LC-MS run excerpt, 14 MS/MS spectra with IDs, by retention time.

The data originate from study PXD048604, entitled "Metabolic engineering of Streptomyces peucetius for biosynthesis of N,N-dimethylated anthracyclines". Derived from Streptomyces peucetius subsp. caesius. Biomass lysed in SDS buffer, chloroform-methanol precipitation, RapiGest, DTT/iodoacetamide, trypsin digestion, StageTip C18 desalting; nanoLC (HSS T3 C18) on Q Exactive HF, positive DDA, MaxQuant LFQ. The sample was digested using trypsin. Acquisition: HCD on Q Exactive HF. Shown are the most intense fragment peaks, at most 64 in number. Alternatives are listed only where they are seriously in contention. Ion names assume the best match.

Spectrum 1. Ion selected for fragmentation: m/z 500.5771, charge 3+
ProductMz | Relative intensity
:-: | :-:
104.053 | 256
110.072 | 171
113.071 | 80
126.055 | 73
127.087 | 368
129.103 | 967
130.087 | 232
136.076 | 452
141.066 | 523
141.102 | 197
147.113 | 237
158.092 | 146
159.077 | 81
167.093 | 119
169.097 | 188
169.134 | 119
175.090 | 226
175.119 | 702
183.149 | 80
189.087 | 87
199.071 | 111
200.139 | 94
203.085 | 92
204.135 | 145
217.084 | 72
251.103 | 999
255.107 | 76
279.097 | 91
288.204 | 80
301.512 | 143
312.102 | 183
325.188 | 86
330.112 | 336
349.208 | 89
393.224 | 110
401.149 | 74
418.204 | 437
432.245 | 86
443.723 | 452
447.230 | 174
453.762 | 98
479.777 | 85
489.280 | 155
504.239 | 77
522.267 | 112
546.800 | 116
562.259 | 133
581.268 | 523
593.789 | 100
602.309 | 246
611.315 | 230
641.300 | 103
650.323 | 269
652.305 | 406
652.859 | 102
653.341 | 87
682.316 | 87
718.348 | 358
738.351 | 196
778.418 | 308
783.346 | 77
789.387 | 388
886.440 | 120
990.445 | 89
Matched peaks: 175.119: y1 +R; 393.224: y3 +AF; 522.267: y4 +E; 650.323: y5 +Q; 778.418: y6 +K; 453.762: y7 2+ +K; 489.280: y8 2+ +A; 611.315: y10 2+ +ED; 279.097: b2 +DY; 158.092: y1-NH3; 602.309: y10-H2O 2+; 251.103: a2; 136.076: immonium Y
Peptide candidates: {"DYEDAKKQEAFR": "99%"}
Theoretical neutral mass: 1498.7052 Da | Error: +2.8 ppm | Share of listed intensity explained: 29% | Bond coverage: 8 of 11 | Species: Streptomyces peucetius | Stretches of unproven order: D1-Y2, E3-D4, A10-F11

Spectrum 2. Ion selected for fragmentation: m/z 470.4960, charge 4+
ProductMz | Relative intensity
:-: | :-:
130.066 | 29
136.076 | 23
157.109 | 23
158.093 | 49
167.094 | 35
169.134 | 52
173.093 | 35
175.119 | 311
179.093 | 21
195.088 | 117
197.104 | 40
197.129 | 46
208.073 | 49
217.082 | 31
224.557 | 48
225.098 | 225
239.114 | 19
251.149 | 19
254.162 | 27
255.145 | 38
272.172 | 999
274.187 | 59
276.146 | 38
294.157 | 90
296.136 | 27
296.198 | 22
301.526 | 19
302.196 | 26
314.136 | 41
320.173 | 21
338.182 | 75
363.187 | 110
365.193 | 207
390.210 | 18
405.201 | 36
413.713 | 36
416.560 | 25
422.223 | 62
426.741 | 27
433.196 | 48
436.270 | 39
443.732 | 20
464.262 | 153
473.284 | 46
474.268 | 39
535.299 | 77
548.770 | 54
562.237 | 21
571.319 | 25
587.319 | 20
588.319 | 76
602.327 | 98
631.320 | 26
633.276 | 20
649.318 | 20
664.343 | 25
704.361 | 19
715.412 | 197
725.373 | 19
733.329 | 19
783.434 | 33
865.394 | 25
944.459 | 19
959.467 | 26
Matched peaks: 175.119: y1 +R; 272.172: y2 +P; 587.319: y5 +VTD; 783.434: y7 +PV; 195.088: b2 +HG; 294.157: b3 +V; 365.193: b4 +A; 464.262: b5 +V; 535.299: b6 +A; 664.343: b7 +E; 959.467: b10 +TGH; 548.770: b11 2+ +H; 157.109: y1-H2O; 158.093: y1-NH3; 254.162: y2-H2O; 255.145: y2-NH3; 276.146: b3-H2O; 167.094: a2; 436.270: a5; 169.134: int PV-CO; 197.129: int PV; 217.082: int TD; 296.136: int TGH; 296.198: int PVV; 314.136: int TDP; 433.196: int TGHH
Peptide candidates: {"HGVAVAETGHHPVVTDPR": "99%"}
Theoretical neutral mass: 1877.9496 Da | Error: +2.8 ppm | Share of listed intensity explained: 61% | Bond coverage: 11 of 17 | Stretches of unproven order: H1-G2, T8-H10, P12-V13, V14-D16

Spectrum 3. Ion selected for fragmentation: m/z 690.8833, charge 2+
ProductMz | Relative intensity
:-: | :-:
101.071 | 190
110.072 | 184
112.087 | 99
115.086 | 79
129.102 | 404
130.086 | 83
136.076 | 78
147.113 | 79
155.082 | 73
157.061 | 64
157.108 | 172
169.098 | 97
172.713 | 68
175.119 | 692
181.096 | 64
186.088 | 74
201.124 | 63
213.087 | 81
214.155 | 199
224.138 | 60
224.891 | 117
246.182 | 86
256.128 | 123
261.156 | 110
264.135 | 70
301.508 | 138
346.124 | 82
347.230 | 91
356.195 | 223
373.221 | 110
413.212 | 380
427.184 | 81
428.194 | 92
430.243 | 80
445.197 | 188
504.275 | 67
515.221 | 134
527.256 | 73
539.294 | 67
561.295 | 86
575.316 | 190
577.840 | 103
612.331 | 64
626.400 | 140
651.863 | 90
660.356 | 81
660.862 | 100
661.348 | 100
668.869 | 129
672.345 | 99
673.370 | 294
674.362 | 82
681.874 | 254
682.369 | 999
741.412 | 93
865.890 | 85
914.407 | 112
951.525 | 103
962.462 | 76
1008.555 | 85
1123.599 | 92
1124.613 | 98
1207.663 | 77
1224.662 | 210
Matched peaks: 175.119: y1 +R; 373.221: y3 +PT; 430.243: y4 +G; 561.295: y5 +M; 1123.599: y11; 1224.662: y12 +T; 626.400: b6; 951.525: b9 +GHM; 1008.555: b10 +G; 157.108: y1-H2O; 356.195: y3-NH3; 413.212: y4-NH3; 681.874: precursor-H2O 2+; 682.369: precursor-NH3 2+; 256.128: int GPT; 110.072: immonium H; 112.087: immonium R-NH3
Peptide candidates: {"RTGVVIGHMGPTR": "99%"}
Theoretical neutral mass: 1379.7456 Da | Error: +4.7 ppm | Share of listed intensity explained: 45% | Bond coverage: 7 of 12 | Stretches of unproven order: G3-I6, G7-H8, P11-T12

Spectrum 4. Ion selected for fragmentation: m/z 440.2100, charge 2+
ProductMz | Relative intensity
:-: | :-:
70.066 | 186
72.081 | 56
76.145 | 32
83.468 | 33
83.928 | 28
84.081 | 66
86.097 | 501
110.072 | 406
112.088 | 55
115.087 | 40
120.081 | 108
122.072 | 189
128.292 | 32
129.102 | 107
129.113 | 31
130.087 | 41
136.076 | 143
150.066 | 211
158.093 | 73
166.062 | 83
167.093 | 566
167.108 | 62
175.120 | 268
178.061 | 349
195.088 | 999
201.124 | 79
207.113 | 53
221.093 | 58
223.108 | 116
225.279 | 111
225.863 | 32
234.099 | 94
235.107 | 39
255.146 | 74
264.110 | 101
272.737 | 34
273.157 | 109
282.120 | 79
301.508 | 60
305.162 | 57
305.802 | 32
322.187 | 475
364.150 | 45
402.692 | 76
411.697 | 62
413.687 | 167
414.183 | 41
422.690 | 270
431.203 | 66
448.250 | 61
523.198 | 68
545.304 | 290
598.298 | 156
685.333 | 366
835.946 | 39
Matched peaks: 175.120: y1 +R; 322.187: y2 +F; 598.298: y4 +FE; 685.333: y5 +S; 411.697: y6 2+ +H; 195.088: b2 +GH; 282.120: b3 +S; 158.093: y1-NH3; 305.162: y2-NH3; 402.692: y6-H2O 2+; 264.110: b3-H2O; 167.093: a2; 431.203: precursor-H2O 2+; 207.113: int SF-CO; 235.107: int SF; 364.150: int SFE; 110.072: immonium H; 112.088: immonium R-NH3; 120.081: immonium F; 129.113: immonium R
Peptide candidates: {"GHSFEFR": "99%"}
Theoretical neutral mass: 878.4035 Da | Error: +2.2 ppm | Share of listed intensity explained: 51% | Bond coverage: 5 of 6 | Species: Streptomyces peucetius | Stretches of unproven order: F4-E5

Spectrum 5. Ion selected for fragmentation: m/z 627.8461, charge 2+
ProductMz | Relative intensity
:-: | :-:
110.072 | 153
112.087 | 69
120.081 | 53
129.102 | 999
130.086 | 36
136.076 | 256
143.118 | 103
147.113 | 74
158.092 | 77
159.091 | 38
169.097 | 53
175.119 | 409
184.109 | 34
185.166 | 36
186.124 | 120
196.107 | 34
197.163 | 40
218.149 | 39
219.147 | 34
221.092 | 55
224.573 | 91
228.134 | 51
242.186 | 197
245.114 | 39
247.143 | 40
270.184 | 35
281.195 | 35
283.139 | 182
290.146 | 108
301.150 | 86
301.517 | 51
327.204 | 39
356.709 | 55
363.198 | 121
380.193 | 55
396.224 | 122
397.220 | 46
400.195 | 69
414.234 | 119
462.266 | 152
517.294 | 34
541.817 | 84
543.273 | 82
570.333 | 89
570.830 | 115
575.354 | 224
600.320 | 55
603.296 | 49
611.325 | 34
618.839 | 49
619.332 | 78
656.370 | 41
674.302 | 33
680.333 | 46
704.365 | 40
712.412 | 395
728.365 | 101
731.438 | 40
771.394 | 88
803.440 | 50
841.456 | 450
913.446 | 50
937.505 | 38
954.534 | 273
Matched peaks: 175.119: y1 +R; 363.198: y3 +ST; 462.266: y4 +V; 575.354: y5 +L; 712.412: y6 +H; 356.709: y6 2+; 841.456: y7 +E; 954.534: y8 +L; 541.817: y9 2+ +K; 570.333: y10 2+ +G; 301.150: b3 +DGK; 414.234: b4 +L; 543.273: b5 +E; 680.333: b6 +H; 397.220: b7 2+ +L; 158.092: y1-NH3; 937.505: y8-NH3; 283.139: b3-H2O; 396.224: b4-H2O; 618.839: precursor-H2O 2+; 619.332: precursor-NH3 2+; 186.124: int GK; 242.186: int KL; 380.193: int LEH; 110.072: immonium H; 112.087: immonium R-NH3; 570.830: y10 2+ isotope
Peptide candidates: {"DGKLEHLVSTR": "99%"}
Theoretical neutral mass: 1253.6728 Da | Error: +3.9 ppm | Share of listed intensity explained: 56% | Bond coverage: 9 of 10 | Stretches of unproven order: S9-T10

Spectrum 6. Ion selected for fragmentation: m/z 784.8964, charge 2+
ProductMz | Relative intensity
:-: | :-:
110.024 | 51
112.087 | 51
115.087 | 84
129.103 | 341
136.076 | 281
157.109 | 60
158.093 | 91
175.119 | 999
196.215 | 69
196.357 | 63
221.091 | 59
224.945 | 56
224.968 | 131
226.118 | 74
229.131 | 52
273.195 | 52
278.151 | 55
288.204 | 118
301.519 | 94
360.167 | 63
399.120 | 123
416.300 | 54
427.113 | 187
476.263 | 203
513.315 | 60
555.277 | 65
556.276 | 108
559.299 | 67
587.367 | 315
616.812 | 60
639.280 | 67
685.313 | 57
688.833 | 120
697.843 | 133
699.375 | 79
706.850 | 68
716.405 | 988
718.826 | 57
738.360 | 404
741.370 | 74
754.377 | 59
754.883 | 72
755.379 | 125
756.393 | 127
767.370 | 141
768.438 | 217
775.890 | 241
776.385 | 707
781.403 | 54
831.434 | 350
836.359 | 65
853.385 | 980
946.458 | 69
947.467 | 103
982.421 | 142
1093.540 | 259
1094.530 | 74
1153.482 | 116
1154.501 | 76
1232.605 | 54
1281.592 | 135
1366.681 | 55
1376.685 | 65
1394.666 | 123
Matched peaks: 175.119: y1 +R; 288.204: y2 +I; 416.300: y3 +K; 587.367: y5 +GN; 716.405: y6 +E; 831.434: y7 +D; 946.458: y8 +D; 1093.540: y9 +F; 706.850: y11 2+ +YR; 476.263: b4; 738.360: b6 +FD; 853.385: b7 +D; 982.421: b8 +E; 1153.482: b10 +GN; 1281.592: b11 +K; 1394.666: b12 +I; 697.843: b12 2+; 157.109: y1-H2O; 158.093: y1-NH3; 513.315: y4-NH3; 699.375: y6-NH3; 1232.605: y10-NH3; 616.812: y10-NH3 2+; 836.359: b7-NH3; 688.833: b12-H2O 2+; 129.103: a2; 1366.681: a12; 775.890: precursor-H2O 2+; 776.385: precursor-NH3 2+; 221.091: int GY; 112.087: immonium R-NH3; 136.076: immonium Y
Peptide candidates: {"VGYRFDDEGNKIR": "99%"}
Theoretical neutral mass: 1567.7743 Da | Error: +2.5 ppm | Share of listed intensity explained: 74% | Bond coverage: 9 of 12 | Stretches of unproven order: V1-G2, Y3-R4, G9-N10

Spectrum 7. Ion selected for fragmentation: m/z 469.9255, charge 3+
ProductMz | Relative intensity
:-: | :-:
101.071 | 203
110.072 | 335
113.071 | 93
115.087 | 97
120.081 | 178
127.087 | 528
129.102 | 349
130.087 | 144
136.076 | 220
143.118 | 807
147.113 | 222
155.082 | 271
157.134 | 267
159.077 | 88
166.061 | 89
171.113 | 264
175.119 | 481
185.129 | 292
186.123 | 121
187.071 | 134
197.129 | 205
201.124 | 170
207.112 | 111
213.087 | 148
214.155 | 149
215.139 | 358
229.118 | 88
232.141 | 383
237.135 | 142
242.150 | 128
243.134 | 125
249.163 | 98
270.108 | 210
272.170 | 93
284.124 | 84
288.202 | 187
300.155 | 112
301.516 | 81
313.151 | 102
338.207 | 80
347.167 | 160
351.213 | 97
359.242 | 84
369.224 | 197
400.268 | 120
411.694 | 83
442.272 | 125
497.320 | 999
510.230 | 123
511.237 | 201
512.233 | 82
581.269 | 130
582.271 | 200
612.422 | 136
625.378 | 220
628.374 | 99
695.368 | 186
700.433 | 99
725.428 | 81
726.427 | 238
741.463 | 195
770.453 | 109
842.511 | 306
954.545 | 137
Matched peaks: 147.113: y1 +K; 400.268: y3 +PR; 497.320: y4 +P; 249.163: y4 2+; 625.378: y5 +Q; 726.427: y6 +T; 954.545: y8 +DL; 155.082: b2 +GP; 270.108: b3 +D; 129.102: y1-H2O; 130.087: y1-NH3; 127.087: a2; 284.124: int PDA; 300.155: int DAL; 351.213: int PPR; 512.233: int PDALD; 101.071: immonium Q
Peptide candidates: {"GPDALDLTQPPRK": "99%"}
Theoretical neutral mass: 1406.7518 Da | Error: +2.1 ppm | Share of listed intensity explained: 33% | Bond coverage: 8 of 12 | Species: Streptomyces peucetius | Stretches of unproven order: G1-P2, A4-L5, D6-L7, P11-R12

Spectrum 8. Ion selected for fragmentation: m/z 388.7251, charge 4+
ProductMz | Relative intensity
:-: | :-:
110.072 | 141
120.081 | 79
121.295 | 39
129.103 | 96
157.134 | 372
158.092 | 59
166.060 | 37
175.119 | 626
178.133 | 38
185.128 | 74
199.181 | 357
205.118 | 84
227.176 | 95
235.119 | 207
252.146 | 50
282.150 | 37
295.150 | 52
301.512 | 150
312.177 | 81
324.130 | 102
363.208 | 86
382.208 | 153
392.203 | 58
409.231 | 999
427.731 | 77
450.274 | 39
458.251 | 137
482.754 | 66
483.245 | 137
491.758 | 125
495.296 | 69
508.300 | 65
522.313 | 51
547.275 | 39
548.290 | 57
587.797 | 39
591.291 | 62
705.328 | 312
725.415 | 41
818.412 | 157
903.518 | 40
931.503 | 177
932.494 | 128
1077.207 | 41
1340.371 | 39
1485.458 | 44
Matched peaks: 175.119: y1 +R; 312.177: y2 +H; 409.231: y3 +P; 205.118: y3 2+; 508.300: y4 +V; 227.176: b2 +LL; 931.503: b9; 158.092: y1-NH3; 295.150: y2-NH3; 392.203: y3-NH3; 199.181: a2; 157.134: int LA-CO; 185.128: int LA; 235.119: int HP; 324.130: int ADH; 382.208: int PGLN; 495.296: int PGLNI; 110.072: immonium H
Peptide candidates: {"LLADHPGLNIVPHR": "90%"}
Theoretical neutral mass: 1550.8681 Da | Error: +2.0 ppm | Share of listed intensity explained: 63% | Bond coverage: 6 of 13 | Stretches of unproven order: A3-N9

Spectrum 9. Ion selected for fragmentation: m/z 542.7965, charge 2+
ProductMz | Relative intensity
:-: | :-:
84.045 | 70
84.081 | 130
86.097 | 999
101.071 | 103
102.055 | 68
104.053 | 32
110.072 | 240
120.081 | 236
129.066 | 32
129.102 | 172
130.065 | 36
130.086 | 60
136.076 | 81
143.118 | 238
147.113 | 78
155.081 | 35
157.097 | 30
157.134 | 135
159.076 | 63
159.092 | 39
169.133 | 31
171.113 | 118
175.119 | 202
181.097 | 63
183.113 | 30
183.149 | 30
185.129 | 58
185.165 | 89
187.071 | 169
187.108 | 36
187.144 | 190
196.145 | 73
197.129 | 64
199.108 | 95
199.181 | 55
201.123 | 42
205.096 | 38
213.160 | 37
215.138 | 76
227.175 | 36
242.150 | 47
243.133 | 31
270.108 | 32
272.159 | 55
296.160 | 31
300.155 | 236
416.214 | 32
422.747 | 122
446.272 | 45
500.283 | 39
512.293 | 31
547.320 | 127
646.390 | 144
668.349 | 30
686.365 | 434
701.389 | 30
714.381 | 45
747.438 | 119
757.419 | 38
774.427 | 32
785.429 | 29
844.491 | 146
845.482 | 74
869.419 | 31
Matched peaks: 175.119: y1 +R; 686.365: y6; 785.429: y7 +V; 187.071: b2 +DA; 300.155: b3 +L; 668.349: y6-H2O; 159.076: a2; 272.159: a3; 86.097: immonium L/I; 104.053: immonium M
Peptide candidates: {"DALVPSPVMR": "90%"}
Theoretical neutral mass: 1083.5747 Da | Error: +3.5 ppm | Share of listed intensity explained: 35% | Bond coverage: 4 of 9 | Species: Streptomyces peucetius | Stretches of unproven order: D1-A2, P5-M9
Probable second peptide in the scan: AGLPTVTASLR/2 at m/z 543.32, with 129.066: b2; 242.150: b3; 446.272: y4; 547.320: y5; 646.390: y6; 747.438: y7; 844.491: y8

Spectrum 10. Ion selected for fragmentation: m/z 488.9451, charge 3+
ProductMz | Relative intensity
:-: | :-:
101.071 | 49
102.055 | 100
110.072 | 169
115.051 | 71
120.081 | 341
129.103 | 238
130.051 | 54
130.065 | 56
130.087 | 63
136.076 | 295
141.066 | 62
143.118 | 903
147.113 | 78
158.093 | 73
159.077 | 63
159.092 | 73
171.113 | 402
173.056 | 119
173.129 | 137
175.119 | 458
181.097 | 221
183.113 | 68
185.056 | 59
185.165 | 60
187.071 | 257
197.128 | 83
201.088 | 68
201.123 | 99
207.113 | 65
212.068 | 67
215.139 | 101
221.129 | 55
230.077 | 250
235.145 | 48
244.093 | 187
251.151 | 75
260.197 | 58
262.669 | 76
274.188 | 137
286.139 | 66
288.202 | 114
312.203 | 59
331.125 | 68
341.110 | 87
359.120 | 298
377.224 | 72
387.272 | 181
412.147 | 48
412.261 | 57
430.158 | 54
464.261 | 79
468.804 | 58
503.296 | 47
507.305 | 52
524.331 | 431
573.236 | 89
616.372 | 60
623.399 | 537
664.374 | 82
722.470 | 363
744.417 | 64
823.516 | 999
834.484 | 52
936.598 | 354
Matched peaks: 175.119: y1 +R; 274.188: y2 +V; 387.272: y3 +L; 524.331: y4 +H; 262.669: y4 2+; 623.399: y5 +V; 312.203: y5 2+; 722.470: y6 +V; 823.516: y7 +T; 412.261: y7 2+; 936.598: y8 +I; 468.804: y8 2+; 171.113: b2 +VA; 286.139: b3 +D; 158.093: y1-NH3; 507.305: y4-NH3; 143.118: a2; 115.051: int GG; 159.077: int AD-CO; 173.056: int DG; 173.129: int TV-CO; 183.113: int TV-H2O; 187.071: int AD; 197.128: int IT-H2O; 201.123: int TV; 215.139: int IT; 230.077: int DGG; 244.093: int ADG; 251.151: int HL; 359.120: int DGGE; 102.055: immonium E; 110.072: immonium H
Peptide candidates: {"VADGGEITVVHLVR": "99%"}
Theoretical neutral mass: 1463.8096 Da | Error: +2.6 ppm | Share of listed intensity explained: 71% | Bond coverage: 10 of 13 | Stretches of unproven order: V1-A2, G4-E6

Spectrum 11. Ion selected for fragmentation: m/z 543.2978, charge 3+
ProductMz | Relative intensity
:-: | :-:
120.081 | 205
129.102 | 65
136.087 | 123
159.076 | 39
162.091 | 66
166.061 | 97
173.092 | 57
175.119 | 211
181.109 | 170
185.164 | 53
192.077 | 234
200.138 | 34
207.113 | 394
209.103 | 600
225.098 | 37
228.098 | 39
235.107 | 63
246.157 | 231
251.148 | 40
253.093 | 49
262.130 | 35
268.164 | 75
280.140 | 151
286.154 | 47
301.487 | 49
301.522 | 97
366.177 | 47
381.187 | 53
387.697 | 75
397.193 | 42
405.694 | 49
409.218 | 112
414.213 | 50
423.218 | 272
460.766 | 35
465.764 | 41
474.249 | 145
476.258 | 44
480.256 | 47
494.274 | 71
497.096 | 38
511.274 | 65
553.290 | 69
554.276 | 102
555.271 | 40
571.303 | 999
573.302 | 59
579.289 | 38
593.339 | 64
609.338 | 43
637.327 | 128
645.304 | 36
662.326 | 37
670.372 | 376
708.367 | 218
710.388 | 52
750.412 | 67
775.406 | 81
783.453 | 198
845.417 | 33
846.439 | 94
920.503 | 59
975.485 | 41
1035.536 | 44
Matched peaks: 175.119: y1 +R; 246.157: y2 +A; 474.249: y4 +PM; 571.303: y5 +P; 286.154: y5 2+; 670.372: y6 +V; 783.453: y7 +L; 920.503: y8 +H; 460.766: y8 2+; 1035.536: y9 +D; 710.388: y13 2+; 209.103: b2 +AH; 280.140: b3 +A; 381.187: b4 +T; 494.274: b5 +L; 593.339: b6 +V; 708.367: b7 +D; 845.417: b8 +H; 423.218: b8 2+; 554.276: y5-NH3; 262.130: b3-H2O; 476.258: b5-H2O; 414.213: b8-H2O 2+; 181.109: a2; 173.092: int AT; 225.098: int DH-CO; 251.148: int HL; 253.093: int DH; 366.177: int DHL; 397.193: int PPMA
Peptide candidates: {"AHATLVDHLVPPMAR": "99%"}
Theoretical neutral mass: 1626.8664 Da | Error: +3.2 ppm | Share of listed intensity explained: 62% | Bond coverage: 12 of 14 | Species: Streptomyces peucetius | Stretches of unproven order: A1-H2, P12-M13

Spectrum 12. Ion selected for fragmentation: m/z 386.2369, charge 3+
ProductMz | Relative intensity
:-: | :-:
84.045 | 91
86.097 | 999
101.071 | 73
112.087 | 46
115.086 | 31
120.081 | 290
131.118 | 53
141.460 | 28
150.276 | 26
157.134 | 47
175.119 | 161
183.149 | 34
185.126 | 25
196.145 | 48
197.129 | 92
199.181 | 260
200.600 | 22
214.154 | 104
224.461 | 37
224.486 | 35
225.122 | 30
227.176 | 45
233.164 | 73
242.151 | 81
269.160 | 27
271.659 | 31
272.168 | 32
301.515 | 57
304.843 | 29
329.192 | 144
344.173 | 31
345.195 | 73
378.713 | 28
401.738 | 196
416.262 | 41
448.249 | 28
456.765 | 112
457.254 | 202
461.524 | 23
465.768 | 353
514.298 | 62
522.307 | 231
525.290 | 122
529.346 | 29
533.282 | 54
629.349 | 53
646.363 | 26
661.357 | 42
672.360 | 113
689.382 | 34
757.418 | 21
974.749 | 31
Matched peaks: 175.119: y1 +R; 329.192: y3 +PG; 271.659: y5 2+ +GR; 689.382: y6 +F; 345.195: y6 2+; 401.738: y7 2+ +L; 465.768: y8 2+ +Q; 522.307: y9 2+ +L; 227.176: b2 +LL; 525.290: y5-NH3; 672.360: y6-NH3; 457.254: y8-NH3 2+; 199.181: a2; 214.154: int LQ-CO; 242.151: int LQ; 84.045: immonium Q-NH3; 86.097: immonium L/I; 101.071: immonium Q; 112.087: immonium R-NH3; 120.081: immonium F
Peptide candidates: {"LLQLFGRPGR": "99%"}
Theoretical neutral mass: 1155.6877 Da | Error: +1.0 ppm | Share of listed intensity explained: 74% | Bond coverage: 7 of 9 | Species: Streptomyces peucetius | Stretches of unproven order: G6-R7, P8-G9

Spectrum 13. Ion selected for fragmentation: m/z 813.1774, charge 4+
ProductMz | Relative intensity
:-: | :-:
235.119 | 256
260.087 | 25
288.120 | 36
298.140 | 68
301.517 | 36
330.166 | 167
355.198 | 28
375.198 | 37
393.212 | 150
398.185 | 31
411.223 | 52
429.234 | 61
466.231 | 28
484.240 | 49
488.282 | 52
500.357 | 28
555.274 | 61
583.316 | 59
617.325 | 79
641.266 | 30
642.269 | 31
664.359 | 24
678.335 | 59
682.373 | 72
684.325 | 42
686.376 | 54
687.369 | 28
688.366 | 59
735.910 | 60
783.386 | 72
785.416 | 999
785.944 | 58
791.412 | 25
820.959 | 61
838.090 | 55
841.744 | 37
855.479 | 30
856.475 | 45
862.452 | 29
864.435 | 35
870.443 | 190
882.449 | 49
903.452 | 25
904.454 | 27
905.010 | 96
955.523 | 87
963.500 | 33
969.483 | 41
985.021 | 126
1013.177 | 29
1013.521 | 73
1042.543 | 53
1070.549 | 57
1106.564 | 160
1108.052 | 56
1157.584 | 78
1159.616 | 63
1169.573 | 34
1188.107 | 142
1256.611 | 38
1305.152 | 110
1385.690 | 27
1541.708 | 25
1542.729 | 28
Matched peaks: 500.357: y4; 855.479: y7 +PEE; 686.376: y12 2+; 735.910: y13 2+ +V; 820.959: y15 2+ +AV; 856.475: y16 2+ +A; 905.010: y17 2+ +P; 985.021: y18 2+ +C[Carbamidomethyl]; 1042.543: y19 2+ +D; 1106.564: y21 2+ +GA; 1188.107: y22 2+ +Y; 1256.611: y23 2+ +H; 838.090: y23 3+; 1305.152: y24 2+ +P; 870.443: y24 3+; 903.452: y25 3+ +V; 1013.177: y28 3+ +SEL; 429.234: b4; 411.223: b4-H2O; 330.166: int SEL; 398.185: int PHY; 641.266: int PHYGAD
Peptide candidates: {"IVSELVPHYGADC[Carbamidomethyl]PAAVVAMASRPEELVLR": "99%"}
Theoretical neutral mass: 3248.6686 Da | Error: +3.7 ppm | Share of listed intensity explained: 34% | Bond coverage: 16 of 29 | Stretches of unproven order: I1-V2, S3-E4, G10-A11, A16-V17, A19-R23, P24-E26, L27-R30
Probable second peptide in the scan: AEPTGVEVVTADLSDGIPAEIAER/3 at m/z 813.75, with 298.140: b3; 375.198: y3; 488.282: y4; 555.274: b6; 617.325: y5; 684.325: b7; 688.366: y6; 783.386: b8; 785.416: y7; 955.523: y9; 1070.549: y10; 1157.584: y11; 1169.573: b12; 1385.690: y13

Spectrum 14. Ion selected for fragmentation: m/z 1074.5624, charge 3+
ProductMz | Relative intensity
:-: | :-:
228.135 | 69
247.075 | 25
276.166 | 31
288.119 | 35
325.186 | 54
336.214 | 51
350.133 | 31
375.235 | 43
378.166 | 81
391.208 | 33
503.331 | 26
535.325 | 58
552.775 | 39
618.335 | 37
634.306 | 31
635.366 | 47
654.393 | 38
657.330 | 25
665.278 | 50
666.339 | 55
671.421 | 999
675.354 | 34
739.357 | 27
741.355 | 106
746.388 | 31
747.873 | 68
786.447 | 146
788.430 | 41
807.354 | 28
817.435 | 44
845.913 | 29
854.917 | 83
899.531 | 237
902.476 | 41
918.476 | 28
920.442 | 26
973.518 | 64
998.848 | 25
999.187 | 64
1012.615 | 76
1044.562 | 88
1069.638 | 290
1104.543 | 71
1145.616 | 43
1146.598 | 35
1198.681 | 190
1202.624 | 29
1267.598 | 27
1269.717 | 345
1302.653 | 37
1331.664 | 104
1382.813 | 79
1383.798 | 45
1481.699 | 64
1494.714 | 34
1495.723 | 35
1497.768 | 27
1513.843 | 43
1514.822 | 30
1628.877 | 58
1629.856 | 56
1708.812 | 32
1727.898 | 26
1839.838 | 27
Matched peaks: 276.166: y2 +TR; 375.235: y3 +V; 503.331: y4 +K; 671.421: y6 +PA; 336.214: y6 2+; 786.447: y7 +D; 899.531: y8 +I; 1012.615: y9 +I; 1069.638: y10 +G; 535.325: y10 2+; 1198.681: y11 +E; 1269.717: y12 +A; 635.366: y12 2+; 1382.813: y13 +I; 1513.843: y14 +M; 1628.877: y15 +D; 1302.653: y25 2+; 1497.768: y29 2+; 998.848: y29 3+; 228.135: b2 +NL; 325.186: b3 +P; 618.335: b6 +VGH; 675.354: b7 +G; 788.430: b8 +L; 902.476: b9 +N; 973.518: b10 +A; 1044.562: b11 +A; 1145.616: b12 +T; 1202.624: b13 +G; 1331.664: b14 +E; 666.339: b14 2+; 1494.714: b15 +Y; 747.873: b15 2+; 1708.812: b17 +VD; 854.917: b17 2+; 1839.838: b18 +M; 920.442: b18 2+; 654.393: y6-NH3; 657.330: b14-H2O 2+; 739.357: b15-NH3 2+; 845.913: b17-H2O 2+; 1267.598: b25-NH3 2+; 247.075: int DM; 288.119: int TGE; 350.133: int GEY; 378.166: int YVD; 391.208: int PVGH; 999.187: y29 3+ isotope; 1495.723: b15 isotope
Peptide candidates: {"NLPVGHGLNAATGEYVDMIAEGIIDPAKVTR": "99%"}
Theoretical neutral mass: 3220.6550 Da | Error: +3.2 ppm | Share of listed intensity explained: 86% | Bond coverage: 25 of 30 | Species: Streptomyces peucetius | Stretches of unproven order: N1-L2, V4-H6, P26-A27, T30-R31